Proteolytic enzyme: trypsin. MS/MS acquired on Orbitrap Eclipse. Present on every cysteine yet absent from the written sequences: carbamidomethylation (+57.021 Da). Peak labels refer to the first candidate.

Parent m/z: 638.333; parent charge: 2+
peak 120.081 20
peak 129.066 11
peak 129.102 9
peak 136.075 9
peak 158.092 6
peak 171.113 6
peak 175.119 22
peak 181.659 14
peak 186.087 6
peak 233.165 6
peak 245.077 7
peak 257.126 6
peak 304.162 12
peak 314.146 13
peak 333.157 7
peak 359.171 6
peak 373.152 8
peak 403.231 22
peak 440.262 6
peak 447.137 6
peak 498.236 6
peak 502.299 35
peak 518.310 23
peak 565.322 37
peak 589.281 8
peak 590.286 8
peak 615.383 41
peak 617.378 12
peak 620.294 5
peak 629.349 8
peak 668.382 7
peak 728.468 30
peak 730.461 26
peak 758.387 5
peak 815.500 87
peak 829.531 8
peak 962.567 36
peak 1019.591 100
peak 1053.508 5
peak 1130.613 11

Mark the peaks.
y1 +R: 175.119
y4 +PFV: 518.310
y5 +V: 617.378
y6 +L: 730.461
y7 +V: 829.531
b4: 447.137
y1-NH3: 158.092
imm. F: 120.081

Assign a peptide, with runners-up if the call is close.
- DSDEVLVPFVR [firm]
Probable co-eluting peptide: GAQGFSLLVVER/2 at m/z 638.36, with b2 129.066, b3 257.126, y2 304.162, b4 314.146, y3 403.231, y4 502.299, y5 615.383, y6 728.468, y7 815.500, y8 962.567, y9 1019.591